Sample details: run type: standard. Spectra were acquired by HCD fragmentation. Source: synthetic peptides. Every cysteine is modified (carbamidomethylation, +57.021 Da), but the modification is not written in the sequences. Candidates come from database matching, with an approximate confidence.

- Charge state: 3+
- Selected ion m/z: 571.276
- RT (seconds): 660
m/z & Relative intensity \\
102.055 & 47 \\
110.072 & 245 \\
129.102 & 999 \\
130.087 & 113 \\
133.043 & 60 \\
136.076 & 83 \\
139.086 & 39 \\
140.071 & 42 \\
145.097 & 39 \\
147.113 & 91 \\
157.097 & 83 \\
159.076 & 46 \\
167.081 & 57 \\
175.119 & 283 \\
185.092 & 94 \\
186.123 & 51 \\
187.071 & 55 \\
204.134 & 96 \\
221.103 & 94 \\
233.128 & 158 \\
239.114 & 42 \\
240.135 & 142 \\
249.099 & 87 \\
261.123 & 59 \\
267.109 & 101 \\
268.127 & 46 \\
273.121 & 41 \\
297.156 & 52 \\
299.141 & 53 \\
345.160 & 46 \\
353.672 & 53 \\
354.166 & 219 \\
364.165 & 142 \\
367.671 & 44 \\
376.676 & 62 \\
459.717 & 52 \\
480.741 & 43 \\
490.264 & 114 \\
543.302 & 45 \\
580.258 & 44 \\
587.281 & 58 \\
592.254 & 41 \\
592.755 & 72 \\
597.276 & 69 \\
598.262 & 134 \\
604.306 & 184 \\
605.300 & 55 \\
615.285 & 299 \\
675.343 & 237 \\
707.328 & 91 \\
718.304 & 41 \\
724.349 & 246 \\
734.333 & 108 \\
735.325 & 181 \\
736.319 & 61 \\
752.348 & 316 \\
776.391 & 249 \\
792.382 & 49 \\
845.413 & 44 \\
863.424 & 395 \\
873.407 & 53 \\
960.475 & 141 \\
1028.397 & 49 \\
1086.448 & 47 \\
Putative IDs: {"QNTRDHPSTANTVDR": "99%"}
Theoretical neutral mass: 1710.8034 Da
Measured neutral mass: 1710.806 Da
Stretches of unproven order: N2-D5, T12-D14
Assigned peaks: 110.072 [immonium H] | 157.097 [internal PS-CO] | 167.081 [internal PS-H2O] | 175.119 [y1] | 185.092 [internal PS] | 273.121 [y2-NH3] | 299.141 [b5-H2O 2+] | 367.671 [b6-H2O 2+] | 376.676 [b6 2+] | 459.717 [b8-H2O 2+] | 480.741 [y9 2+] | 490.264 [y4] | 587.281 [y5-NH3] | 597.276 [b5-H2O] | 598.262 [b5-NH3] | 604.306 [y5] | 615.285 [b5] | 675.343 [y6] | 724.349 [a6] | 734.333 [b6-H2O] | 735.325 [b6-NH3] | 752.348 [b6] | 776.391 [y7] | 792.382 [y14 2+] | 845.413 [y8-H2O] | 863.424 [y8] | 960.475 [y9]